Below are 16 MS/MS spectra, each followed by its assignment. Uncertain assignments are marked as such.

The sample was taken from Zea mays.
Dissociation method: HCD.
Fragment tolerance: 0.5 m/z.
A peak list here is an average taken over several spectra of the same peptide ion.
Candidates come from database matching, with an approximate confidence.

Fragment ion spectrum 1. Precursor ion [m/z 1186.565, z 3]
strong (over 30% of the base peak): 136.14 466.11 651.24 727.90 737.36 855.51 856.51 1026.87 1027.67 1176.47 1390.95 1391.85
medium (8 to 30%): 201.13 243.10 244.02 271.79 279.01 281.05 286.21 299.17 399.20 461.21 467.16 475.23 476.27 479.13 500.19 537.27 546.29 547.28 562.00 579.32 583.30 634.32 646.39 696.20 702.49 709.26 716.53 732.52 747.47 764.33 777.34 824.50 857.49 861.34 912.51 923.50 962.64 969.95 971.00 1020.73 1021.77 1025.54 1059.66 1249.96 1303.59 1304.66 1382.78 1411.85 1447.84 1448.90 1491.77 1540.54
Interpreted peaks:
mz,ion
1390.95,y26 2+ or y13
136.14,Imm-Y
651.24,y6
1176.47,b22 2+ or y22 2+
466.11,y4
764.33,y7
1540.54,y29 2+
537.27,y5
1447.84,y14
634.32,y6-NH3
1303.59,y12
461.21,b4-H2O
962.64,y9
201.13,b2
1448.90,y14 isotope
1491.77,y28 2+
777.34,b7
479.13,b4
1249.96,y23 2+
1304.66,y12 isotope
Leading candidate: EAYDPSNPANFGIIQHQQ(deam)VGSPEDVVLNAGFDK (low, 40%); alternatively EAYDPSNPANFGIIQHQ(deam)QVGSPEDVVLNAGFDK (low, 40%); alternatively EAYDPSNPANFGIIQ(deam)HQQVGSPEDVVLNAGFDK (very low, 5%)

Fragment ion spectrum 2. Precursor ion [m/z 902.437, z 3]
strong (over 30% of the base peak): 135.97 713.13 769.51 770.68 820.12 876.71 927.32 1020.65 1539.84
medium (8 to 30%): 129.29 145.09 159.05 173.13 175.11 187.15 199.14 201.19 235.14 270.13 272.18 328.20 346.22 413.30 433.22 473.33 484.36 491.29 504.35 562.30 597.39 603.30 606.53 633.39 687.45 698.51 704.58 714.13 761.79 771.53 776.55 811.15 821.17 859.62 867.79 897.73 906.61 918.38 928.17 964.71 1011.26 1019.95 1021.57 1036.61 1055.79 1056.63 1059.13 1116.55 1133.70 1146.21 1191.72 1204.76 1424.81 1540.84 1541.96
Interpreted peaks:
mz,ion
770.68,y14 2+
820.12,y15 2+
927.32,y17 2+
1020.65,y9
713.13,y13 2+
135.97,Imm-Y
876.71,y16 2+
1539.84,y14
769.51,y7
562.30,b5-H2O
175.11,y1
906.61,y8
1540.84,y14 isotope
484.36,y4
328.20,b3-H2O
698.51,y6
1133.70,y10
1021.57,y9 isotope
491.29,b4-H2O
1424.81,y13
346.22,b3
597.39,y5
199.14,b2-H2O
633.39,b6-H2O
1204.76,y11
811.15,y15-H2O 2+
413.30,y3
859.62,y23 3+
Leading candidate: ESEYAAW(ox)TLVN(deam)GYALNHATIATHR (high, 99%)
Formula: C120H177N33O39
Order taken from the database: S2-E3, Y4-W7, G12-Y13, T22-H23

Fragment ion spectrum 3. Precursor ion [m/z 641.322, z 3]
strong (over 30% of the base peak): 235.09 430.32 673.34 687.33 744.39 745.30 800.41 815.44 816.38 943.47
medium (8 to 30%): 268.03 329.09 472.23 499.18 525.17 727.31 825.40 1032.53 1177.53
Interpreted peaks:
mz,ion
815.44,y8
744.39,y7
673.34,y6
943.47,y9
430.32,y4
727.31,b8-H2O
472.23,y9 2+
1177.53,y11
Leading candidate: DAADSTLAAYQAAQDIAVK (fairly high, 90%)
Formula: C82H132N22O31
Order taken from the database: D1-A8, A9-Y10, Q14-D15, I16-K19

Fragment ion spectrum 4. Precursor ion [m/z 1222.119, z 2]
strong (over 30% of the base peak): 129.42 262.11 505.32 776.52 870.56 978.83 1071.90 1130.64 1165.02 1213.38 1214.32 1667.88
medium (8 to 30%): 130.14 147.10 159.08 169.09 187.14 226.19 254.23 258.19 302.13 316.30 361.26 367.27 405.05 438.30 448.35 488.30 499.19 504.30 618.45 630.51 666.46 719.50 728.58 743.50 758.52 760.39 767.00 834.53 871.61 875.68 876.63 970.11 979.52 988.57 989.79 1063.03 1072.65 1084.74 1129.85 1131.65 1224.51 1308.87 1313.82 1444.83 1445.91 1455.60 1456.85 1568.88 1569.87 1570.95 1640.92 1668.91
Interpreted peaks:
mz,ion
978.83,y19 2+
1213.38,precursor-H2O 2+
1071.90,y21 2+
1165.02,y23 2+
505.32,y5
776.52,y8
262.11,y2
1667.88,b16
1130.64,b11
618.45,y6
147.10,y1
1668.91,b16 isotope
1568.88,b15
302.13,b3
1313.82,y13
1455.60,b14
169.09,b2-H2O
875.68,y9
728.58,b14 2+
361.26,y3
719.50,y7
1569.87,b15 isotope
448.35,y4
1131.65,b11 isotope
187.14,b2
130.14,y1-NH3
988.57,y10
488.30,b5
760.39,b8
159.08,a2
758.52,y8-H2O
Leading candidate: DADADSNALTRPVELVGTLGSVDK (high, 99%)
Formula: C102H171N29O40
Order taken from the database: A4-D5, S6-A8, L9-R11, P12-E14

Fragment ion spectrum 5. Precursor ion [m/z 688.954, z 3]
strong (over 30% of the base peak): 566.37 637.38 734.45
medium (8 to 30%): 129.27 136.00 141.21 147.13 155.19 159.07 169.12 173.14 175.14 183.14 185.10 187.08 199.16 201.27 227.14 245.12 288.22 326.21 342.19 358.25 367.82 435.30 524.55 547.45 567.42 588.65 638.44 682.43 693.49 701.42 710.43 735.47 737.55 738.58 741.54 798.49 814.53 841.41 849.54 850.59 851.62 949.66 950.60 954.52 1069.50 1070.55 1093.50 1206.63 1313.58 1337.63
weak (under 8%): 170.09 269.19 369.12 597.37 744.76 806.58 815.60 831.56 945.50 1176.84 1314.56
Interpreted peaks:
mz,ion
734.45,y6
566.37,y4
637.38,y5
367.82,y6 2+
735.47,y6 isotope
175.14,y1
710.43,b7-H2O
173.14,a2
1313.58,b12-H2O
435.30,y3
1069.50,b10-H2O
183.14,b2-H2O
841.41,b8-H2O
638.44,y5 isotope
1206.63,y10
1093.50,y9
201.27,b2
567.42,y4 isotope
547.45,y9 2+
1070.55,b10-H2O isotope
954.52,b9-H2O
741.54,b14-H2O 2+
1337.63,y11
849.54,y7
369.12,b4-H2O
1314.56,b12-H2O isotope
Leading candidate: EAGEFGHMLDEDPAMMER (high, 99%)
Formula: C85H129N23O31S3
Order taken from the database: E1-A2, G3-H7, D10-E11, M16-E17

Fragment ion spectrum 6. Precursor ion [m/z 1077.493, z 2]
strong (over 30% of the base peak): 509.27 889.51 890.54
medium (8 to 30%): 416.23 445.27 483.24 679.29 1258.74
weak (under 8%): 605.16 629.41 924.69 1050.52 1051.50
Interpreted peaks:
mz,ion
889.51,y8
890.54,y8 isotope
509.27,y4
679.29,y6
629.41,y12 2+
Leading candidate: DGQNLDSS(ph)PTAVPLAVTM(ox)NK (low, 45%); alternatively DGQNLDS(ph)SPTAVPLAVTM(ox)NK (very low, 10%)

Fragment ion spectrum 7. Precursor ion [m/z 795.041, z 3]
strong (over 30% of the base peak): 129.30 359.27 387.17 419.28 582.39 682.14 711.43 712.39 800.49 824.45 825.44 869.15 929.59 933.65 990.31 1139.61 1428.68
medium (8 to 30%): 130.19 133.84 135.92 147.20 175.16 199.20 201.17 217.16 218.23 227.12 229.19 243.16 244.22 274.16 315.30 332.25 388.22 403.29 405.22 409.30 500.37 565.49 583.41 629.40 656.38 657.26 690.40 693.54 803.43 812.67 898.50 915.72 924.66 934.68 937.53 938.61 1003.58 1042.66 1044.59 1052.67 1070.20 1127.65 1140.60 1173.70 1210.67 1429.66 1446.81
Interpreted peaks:
mz,ion
711.43,y6
824.45,y7
582.39,y5
387.17,b3-H2O
933.65,y16 2+
419.28,y4
869.15,y15 2+
1139.61,y10
825.44,y7 isotope
990.31,y17 2+
1428.68,b12-H2O
712.39,y6 isotope
924.66,y16-H2O 2+
1446.81,b12
1070.20,y18 2+
803.43,y14-H2O 2+
332.25,y3
937.53,y8
147.20,y1
1052.67,y9
405.22,b3
812.67,y14 2+
1210.67,y11
583.41,y5 isotope
227.12,b2-H2O
201.17,y2-NH3
1140.60,y10 isotope
1127.65,y19 2+
1429.66,b12-H2O isotope
218.23,y2
938.61,y8 isotope
1044.59,b8
1173.70,b9
388.22,b3-H2O isotope
898.50,b7-H2O
217.16,a2
Leading candidate: EDC(cam)LELRQEASDLLEYSNAK (high, 99%)
Formula: C99H159N27O39S
Order taken from the database: R7-Q8

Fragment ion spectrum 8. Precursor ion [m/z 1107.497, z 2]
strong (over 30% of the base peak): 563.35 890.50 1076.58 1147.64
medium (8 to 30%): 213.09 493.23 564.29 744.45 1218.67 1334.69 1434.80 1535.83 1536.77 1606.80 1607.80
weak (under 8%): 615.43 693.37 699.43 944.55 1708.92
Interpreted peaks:
mz,ion
890.50,y8
1076.58,y10
1147.64,y11
563.35,y5
1218.67,y12
1535.83,y15
1434.80,y14
213.09,b2-H2O
1536.77,y15 isotope
1606.80,y16
564.29,y5 isotope
1607.80,y16 isotope
944.55,y9-NH3
Leading candidate: ETIYTATTDAADAPTEAC(cam)NAK (fairly high, 90%)
Formula: C91H144N24O38S
Order taken from the database: E1-T5, T8-D9, D12-A13, P14-E16, A17-K21

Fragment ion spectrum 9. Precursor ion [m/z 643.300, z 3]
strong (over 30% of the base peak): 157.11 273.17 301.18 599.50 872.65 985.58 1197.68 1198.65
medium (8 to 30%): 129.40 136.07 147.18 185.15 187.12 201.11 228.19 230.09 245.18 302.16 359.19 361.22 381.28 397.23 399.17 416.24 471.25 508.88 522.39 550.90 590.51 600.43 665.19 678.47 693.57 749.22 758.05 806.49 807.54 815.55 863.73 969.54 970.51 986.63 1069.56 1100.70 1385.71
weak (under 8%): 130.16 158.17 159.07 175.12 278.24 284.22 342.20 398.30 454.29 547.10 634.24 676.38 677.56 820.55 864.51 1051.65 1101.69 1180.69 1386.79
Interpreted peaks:
mz,ion
1197.68,y9
599.50,y9 2+
157.11,a2
1198.65,y9 isotope
872.65,y14 2+
693.57,y11 2+
969.54,y7
185.15,b2
806.49,y6
758.05,y12 2+
678.47,y5
136.07,Imm-Y
522.39,y4
815.55,y13 2+
1100.70,y8
471.25,b9-H2O 2+
970.51,y7 isotope
1385.71,y11
397.23,b4-NH3
665.19,y10 2+
147.18,y1
807.54,y6 isotope
550.90,y8 2+
278.24,y2
1180.69,y9-NH3
1101.69,y8 isotope
1386.79,y11 isotope
Leading candidate: AINDEGMPMYQRPFMK (high, 99%)
Formula: C84H130N22O24S3
Order taken from the database: A1-I2, P13-F14

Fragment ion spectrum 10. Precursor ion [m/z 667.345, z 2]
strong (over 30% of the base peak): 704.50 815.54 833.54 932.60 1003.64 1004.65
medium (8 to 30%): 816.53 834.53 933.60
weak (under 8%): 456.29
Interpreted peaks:
mz,ion
704.50,y6
1003.64,y9
833.54,y7
932.60,y8
1004.65,y9 isotope
933.60,y8 isotope
834.53,y7 isotope
Leading candidate: C(cam)GIAVEPSYPLK (fairly high, 90%)
Formula: C60H96N14O18S
Order taken from the database: C1-I3, P7-K12

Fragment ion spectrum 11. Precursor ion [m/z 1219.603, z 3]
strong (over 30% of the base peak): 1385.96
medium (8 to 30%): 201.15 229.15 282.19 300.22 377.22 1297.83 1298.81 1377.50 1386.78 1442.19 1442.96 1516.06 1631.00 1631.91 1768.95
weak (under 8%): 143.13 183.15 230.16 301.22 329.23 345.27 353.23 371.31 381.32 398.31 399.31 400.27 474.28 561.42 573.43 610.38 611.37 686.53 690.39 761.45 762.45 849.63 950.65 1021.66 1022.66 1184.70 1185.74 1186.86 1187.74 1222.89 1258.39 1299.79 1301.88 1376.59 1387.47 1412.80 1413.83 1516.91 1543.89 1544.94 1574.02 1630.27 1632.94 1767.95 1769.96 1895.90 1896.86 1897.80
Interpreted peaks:
mz,ion
1631.00,y14
300.22,b3
1631.91,y14 isotope
201.15,a2
1442.19,y26 2+
282.19,b3-H2O
229.15,b2
1298.81,y11 isotope
1297.83,y11
1021.66,y9
1767.95,y15
610.38,b6-H2O
345.27,y3
1022.66,y9 isotope
1184.70,y10
474.28,y4
381.32,b4-H2O
950.65,y8
686.53,y6
399.31,b4
573.43,y5
1895.90,y16
371.31,a4
1543.89,y13
849.63,y7
1413.83,y12 isotope
1544.94,y13 isotope
1412.80,y12
Leading candidate: EVAVNDFLPASAAYEAIQHSMDLYATYIVEGLR (high, 99%)
Formula: C165H250N40O52S
Order taken from the database: E1-V2, N5-F7, L8-I17, G31-R33

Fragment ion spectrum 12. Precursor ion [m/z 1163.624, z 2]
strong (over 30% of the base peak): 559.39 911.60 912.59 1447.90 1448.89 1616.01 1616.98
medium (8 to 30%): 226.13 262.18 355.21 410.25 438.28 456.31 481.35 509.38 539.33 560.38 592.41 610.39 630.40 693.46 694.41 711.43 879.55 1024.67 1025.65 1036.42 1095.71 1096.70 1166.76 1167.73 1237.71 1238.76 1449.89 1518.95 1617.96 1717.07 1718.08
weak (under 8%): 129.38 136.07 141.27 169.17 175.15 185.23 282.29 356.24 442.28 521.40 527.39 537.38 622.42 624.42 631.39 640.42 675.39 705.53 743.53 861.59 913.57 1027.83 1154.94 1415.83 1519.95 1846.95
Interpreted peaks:
mz,ion
1616.01,y17
1616.98,y17 isotope
911.60,y9
1447.90,y15
559.39,y5
1448.89,y15 isotope
912.59,y9 isotope
630.40,y6
1166.76,y12
1036.42,y21 2+
693.46,b7-H2O
711.43,b7
1095.71,y11
1024.67,y10
1237.71,y13
1717.07,y18
1718.08,y18 isotope
262.18,y2
1167.73,y12 isotope
592.41,b6-H2O
1238.76,y13 isotope
610.39,b6
1025.65,y10 isotope
560.38,y5 isotope
879.55,b9
1096.70,y11 isotope
1518.95,y16
481.35,b5
169.17,b2
1846.95,b20-H2O
631.39,y6 isotope
1519.95,y16 isotope
141.27,a2
1154.94,precursor-H2O 2+
861.59,b9-H2O
175.15,y1
1415.83,b15
743.53,y7
Leading candidate: APSPQETPAPLAAALPALAPAESR (high, 99%)
Formula: C103H168N28O33
Order taken from the database: A1-P2, P4-Q5, P10-L11, P16-A17, P20-E22

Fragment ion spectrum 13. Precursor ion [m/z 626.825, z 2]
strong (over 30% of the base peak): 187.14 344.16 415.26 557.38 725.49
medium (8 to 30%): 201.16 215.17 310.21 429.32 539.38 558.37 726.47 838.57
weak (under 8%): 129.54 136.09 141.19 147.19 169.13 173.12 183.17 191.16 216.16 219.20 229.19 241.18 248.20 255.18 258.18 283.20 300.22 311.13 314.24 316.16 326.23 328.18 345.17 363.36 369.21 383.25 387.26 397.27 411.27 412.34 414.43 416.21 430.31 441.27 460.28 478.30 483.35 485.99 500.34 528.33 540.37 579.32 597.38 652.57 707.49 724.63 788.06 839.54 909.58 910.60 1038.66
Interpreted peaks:
mz,ion
557.38,y5
725.49,y7
415.26,b4
187.14,a2
344.16,b3
215.17,b2
726.47,y7 isotope
558.37,y5 isotope
539.38,y5-H2O
838.57,y8
460.28,y4
909.58,y9
416.21,b4 isotope
248.20,y2
528.33,b5
707.49,y7-H2O
1038.66,y10
147.19,y1
500.34,a5
839.54,y8 isotope
316.16,a3
387.26,a4
397.27,b4-H2O
910.60,y9 isotope
597.38,a6
326.23,b3-H2O
Leading candidate: DVEALPAPPDTK (high, 99%)
Formula: C55H89N13O20
Order taken from the database: D1-V2, P6-A7, P9-D10

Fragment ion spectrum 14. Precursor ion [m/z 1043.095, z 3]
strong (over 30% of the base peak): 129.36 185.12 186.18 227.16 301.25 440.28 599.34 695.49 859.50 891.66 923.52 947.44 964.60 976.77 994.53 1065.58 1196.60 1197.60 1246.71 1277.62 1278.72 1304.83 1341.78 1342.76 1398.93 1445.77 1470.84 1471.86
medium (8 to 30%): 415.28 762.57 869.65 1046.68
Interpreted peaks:
mz,ion
1196.60,y10
1065.58,y9
994.53,y8
923.52,y7
1197.60,y10 isotope
976.77,y17 2+
891.66,y23 3+
869.65,y15 2+
Leading candidate: DNPEAM(ox)EEDEVDDIAEIMAAHFEESM(ox)K (low, 60%)

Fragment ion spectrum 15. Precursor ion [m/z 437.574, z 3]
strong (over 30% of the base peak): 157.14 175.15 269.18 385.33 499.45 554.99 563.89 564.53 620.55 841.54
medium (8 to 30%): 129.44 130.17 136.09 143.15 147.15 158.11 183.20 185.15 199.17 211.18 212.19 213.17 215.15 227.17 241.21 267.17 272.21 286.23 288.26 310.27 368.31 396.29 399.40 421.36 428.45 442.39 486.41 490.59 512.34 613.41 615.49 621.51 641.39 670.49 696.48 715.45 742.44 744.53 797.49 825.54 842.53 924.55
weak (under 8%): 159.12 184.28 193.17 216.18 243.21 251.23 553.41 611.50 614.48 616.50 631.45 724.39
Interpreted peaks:
mz,ion
563.89,y9 2+
157.14,y1-H2O or a2
175.15,y1
620.55,y10 2+
841.54,y7
499.45,y8 2+
554.99,y9-H2O 2+
385.33,y3
486.41,y4
368.31,y3-NH3
185.15,b2
615.49,y5
286.23,a3
421.36,y7 2+
842.53,y7 isotope
442.39,a4
512.34,b9 2+
825.54,b7
744.53,y6
288.26,y2
696.48,b6
193.17,y3 2+
611.50,y10-H2O 2+
616.50,y5 isotope
Leading candidate: ALERPEETPLR (high, 99%)
Formula: C56H95N17O19
Order taken from the database: none

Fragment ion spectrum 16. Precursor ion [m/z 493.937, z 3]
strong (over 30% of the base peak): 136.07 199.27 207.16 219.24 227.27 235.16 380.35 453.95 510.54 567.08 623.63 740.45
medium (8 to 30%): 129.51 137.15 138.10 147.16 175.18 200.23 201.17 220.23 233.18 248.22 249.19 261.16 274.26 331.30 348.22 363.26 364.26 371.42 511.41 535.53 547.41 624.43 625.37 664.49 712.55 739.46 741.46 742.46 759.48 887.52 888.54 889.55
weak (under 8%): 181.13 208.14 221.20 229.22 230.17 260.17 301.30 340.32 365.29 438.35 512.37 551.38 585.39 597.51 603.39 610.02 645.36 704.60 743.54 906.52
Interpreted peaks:
mz,ion
136.07,Imm-Y
207.16,a2
510.54,y8 2+
567.08,y9 2+
623.63,y10 2+
380.35,y6 2+
235.16,b2
453.95,y7 2+
175.18,y1
274.26,y4 2+
759.48,y6
547.41,y4
331.30,y2
371.42,y6-H2O 2+
348.22,b3
645.36,y5-NH3
906.52,y7
Leading candidate: AYLIIFPDSERR (high, 99%)
Formula: C68H106N18O19
Order taken from the database: A1-Y2, P7-D8, S9-E10